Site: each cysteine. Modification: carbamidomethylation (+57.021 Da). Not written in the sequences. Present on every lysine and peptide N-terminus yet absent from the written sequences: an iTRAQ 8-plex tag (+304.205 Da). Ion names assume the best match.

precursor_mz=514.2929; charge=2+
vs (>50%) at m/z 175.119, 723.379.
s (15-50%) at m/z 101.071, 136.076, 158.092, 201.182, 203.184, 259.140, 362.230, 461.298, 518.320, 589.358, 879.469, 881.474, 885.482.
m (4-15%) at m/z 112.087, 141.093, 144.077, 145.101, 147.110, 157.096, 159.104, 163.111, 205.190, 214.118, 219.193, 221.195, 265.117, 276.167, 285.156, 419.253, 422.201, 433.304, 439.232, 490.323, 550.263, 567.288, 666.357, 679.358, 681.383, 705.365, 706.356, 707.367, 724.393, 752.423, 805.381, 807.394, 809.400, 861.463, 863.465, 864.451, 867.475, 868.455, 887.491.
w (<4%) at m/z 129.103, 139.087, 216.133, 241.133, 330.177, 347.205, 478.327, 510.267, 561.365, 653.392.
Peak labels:
- y1 +R, 175.119
- y2 +T, 276.167
- y3 +A, 347.205
- y4 +Y, 510.267
- y6 +GV, 666.357
- b1 +G, 362.230
- b2 +G, 419.253
- b3 +V, 518.320
- b4 +Y, 681.383
- b5 +A, 752.423
- y1-NH3, 158.092
- y2-NH3, 259.140
- y3-NH3, 330.177
- a3, 490.323
- a4, 653.392
- immonium R-NH3, 112.087
- immonium Y, 136.076
Sequence: GGVYATR, probability 99%
PTMs: only the fixed ones
Precursor error: -5.1 ppm
Intensity explained: 32%
Bonds covered: 6 of 6
Source protein: Vimentin (VIM, A0A8C2RW95)
Taxon: Capra hircus
Precursor neutral mass: 1026.571 Da
Peptide ends: one end was not made by the enzyme
Residues the ladder does not order: none

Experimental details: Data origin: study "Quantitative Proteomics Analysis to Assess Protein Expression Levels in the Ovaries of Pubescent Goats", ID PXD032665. The sample under study is from Capra hircus. Conditions of this sample: strain: Anhui white goat; material: ovary; itraq mix: prepubertal and pubertal ovaries. The peptides come from proteins digested with trypsin. Mass spectrometer used: Q Exactive HF.